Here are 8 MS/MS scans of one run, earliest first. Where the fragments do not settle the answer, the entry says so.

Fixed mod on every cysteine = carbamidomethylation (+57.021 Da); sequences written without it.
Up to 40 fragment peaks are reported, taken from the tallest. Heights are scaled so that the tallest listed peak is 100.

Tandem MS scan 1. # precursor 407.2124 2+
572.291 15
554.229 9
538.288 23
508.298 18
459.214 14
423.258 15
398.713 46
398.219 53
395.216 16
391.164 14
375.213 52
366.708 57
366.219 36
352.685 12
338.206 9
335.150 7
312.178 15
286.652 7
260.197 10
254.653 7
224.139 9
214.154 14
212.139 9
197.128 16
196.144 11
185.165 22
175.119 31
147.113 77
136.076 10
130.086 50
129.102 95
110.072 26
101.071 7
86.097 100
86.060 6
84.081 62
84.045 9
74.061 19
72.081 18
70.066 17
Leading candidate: no confident match

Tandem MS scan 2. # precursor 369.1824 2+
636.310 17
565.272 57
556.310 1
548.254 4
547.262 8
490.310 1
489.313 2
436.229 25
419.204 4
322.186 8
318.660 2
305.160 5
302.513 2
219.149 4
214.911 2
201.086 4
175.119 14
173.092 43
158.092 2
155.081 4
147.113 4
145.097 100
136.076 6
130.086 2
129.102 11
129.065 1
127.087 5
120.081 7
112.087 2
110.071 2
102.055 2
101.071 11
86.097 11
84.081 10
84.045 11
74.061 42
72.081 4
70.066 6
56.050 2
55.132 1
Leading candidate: no peptide assigned

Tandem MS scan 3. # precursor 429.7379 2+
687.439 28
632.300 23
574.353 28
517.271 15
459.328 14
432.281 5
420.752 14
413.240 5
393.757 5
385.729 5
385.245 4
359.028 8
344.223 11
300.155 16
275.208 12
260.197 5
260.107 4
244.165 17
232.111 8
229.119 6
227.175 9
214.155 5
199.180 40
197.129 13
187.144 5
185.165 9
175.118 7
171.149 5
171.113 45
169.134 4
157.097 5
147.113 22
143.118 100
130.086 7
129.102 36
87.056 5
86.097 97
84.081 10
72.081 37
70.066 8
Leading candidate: LLDSAPSR - 40%
Annotated peaks:
687.439 28 = unknown
632.300 23 = y_6
574.353 28 = unknown
517.271 15 = y_5
459.328 14 = unknown
432.281 5 = unknown
420.752 14 = unknown
413.240 5 = unknown
393.757 5 = unknown
385.729 5 = unknown
385.245 4 = unknown
359.028 8 = unknown
344.223 11 = unknown
300.155 16 = unknown
275.208 12 = unknown
260.197 5 = unknown
260.107 4 = unknown
244.165 17 = unknown
232.111 8 = unknown
229.119 6 = unknown
227.175 9 = b_2
214.155 5 = unknown
199.180 40 = a_2
197.129 13 = unknown
187.144 5 = unknown
185.165 9 = unknown
175.118 7 = y_1
171.149 5 = unknown
171.113 45 = unknown
169.134 4 = unknown
157.097 5 = unknown
147.113 22 = unknown
143.118 100 = unknown
130.086 7 = unknown
129.102 36 = unknown
87.056 5 = unknown
86.097 97 = imm L/I
84.081 10 = unknown
72.081 37 = unknown
70.066 8 = imm P

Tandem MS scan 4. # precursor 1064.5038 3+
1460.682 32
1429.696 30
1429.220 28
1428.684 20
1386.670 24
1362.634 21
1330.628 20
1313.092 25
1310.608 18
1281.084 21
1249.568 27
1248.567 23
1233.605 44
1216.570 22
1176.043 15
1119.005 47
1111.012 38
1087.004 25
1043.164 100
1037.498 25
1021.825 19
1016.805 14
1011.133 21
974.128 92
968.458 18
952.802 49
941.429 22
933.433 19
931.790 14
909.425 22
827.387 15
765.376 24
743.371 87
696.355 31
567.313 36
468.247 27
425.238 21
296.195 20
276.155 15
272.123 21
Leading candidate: unknown

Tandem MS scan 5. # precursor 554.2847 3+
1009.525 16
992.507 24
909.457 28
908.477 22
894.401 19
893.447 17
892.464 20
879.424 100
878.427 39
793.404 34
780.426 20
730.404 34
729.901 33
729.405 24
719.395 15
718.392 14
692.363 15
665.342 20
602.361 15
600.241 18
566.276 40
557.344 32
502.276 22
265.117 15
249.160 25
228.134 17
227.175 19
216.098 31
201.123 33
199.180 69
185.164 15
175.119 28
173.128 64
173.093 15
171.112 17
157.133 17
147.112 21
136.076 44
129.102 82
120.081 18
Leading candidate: no reliable match

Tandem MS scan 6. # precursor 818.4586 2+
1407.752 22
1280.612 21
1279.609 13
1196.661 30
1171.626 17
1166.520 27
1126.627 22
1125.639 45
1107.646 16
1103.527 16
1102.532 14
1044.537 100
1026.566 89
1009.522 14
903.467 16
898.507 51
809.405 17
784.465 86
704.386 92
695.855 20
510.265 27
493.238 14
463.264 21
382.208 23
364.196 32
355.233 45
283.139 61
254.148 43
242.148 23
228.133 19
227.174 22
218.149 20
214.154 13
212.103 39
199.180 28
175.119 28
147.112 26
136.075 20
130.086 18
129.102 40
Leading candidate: not identified

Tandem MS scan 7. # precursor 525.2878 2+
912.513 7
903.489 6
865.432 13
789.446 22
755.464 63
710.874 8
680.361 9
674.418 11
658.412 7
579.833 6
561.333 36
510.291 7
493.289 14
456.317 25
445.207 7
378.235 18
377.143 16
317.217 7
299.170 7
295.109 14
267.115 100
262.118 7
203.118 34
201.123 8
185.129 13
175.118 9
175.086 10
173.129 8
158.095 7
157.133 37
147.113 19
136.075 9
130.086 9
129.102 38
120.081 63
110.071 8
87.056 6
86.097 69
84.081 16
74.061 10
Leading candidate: AINAFTDIGK - 60% / M[Oxidation]FPTTPLVK - 20%
Another sequence also explains some of the peaks.
Annotated peaks (first sequence):
912.513 7 = unknown
903.489 6 = unknown
865.432 13 = y_8
789.446 22 = unknown
755.464 63 = unknown
710.874 8 = unknown
680.361 9 = y_6
674.418 11 = unknown
658.412 7 = unknown
579.833 6 = unknown
561.333 36 = unknown
510.291 7 = unknown
493.289 14 = unknown
456.317 25 = unknown
445.207 7 = unknown
378.235 18 = unknown
377.143 16 = unknown
317.217 7 = y_3
299.170 7 = b_3
295.109 14 = unknown
267.115 100 = unknown
262.118 7 = unknown
203.118 34 = unknown
201.123 8 = unknown
185.129 13 = b_2
175.118 9 = unknown
175.086 10 = unknown
173.129 8 = unknown
158.095 7 = unknown
157.133 37 = a_2
147.113 19 = y_1
136.075 9 = unknown
130.086 9 = y_1-NH3
129.102 38 = y_1-H2O
120.081 63 = imm F
110.071 8 = unknown
87.056 6 = imm N
86.097 69 = imm L/I
84.081 16 = imm K-NH3
74.061 10 = imm T

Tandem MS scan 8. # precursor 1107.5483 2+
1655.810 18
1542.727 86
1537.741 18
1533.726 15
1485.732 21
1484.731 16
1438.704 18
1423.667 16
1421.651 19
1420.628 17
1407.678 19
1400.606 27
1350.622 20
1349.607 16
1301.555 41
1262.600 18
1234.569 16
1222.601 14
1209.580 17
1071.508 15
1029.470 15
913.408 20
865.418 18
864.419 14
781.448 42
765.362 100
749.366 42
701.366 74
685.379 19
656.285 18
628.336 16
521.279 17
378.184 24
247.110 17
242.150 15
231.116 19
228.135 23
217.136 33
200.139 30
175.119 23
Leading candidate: VTTDAALPVDMTVSFNFETR - 60%
Annotated peaks:
1655.810 18 = y_14
1542.727 86 = y_13
1537.741 18 = unknown
1533.726 15 = unknown
1485.732 21 = unknown
1484.731 16 = unknown
1438.704 18 = unknown
1423.667 16 = unknown
1421.651 19 = unknown
1420.628 17 = unknown
1407.678 19 = unknown
1400.606 27 = unknown
1350.622 20 = unknown
1349.607 16 = unknown
1301.555 41 = unknown
1262.600 18 = unknown
1234.569 16 = unknown
1222.601 14 = unknown
1209.580 17 = unknown
1071.508 15 = unknown
1029.470 15 = unknown
913.408 20 = unknown
865.418 18 = unknown
864.419 14 = unknown
781.448 42 = unknown
765.362 100 = unknown
749.366 42 = unknown
701.366 74 = unknown
685.379 19 = unknown
656.285 18 = unknown
628.336 16 = unknown
521.279 17 = unknown
378.184 24 = unknown
247.110 17 = unknown
242.150 15 = unknown
231.116 19 = unknown
228.135 23 = unknown
217.136 33 = unknown
200.139 30 = unknown
175.119 23 = y_1

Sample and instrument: The biological source of the sample is Nasonia vitripennis. Proteins were proteolysed with trypsin. Mass spectrometer: Q Exactive HF.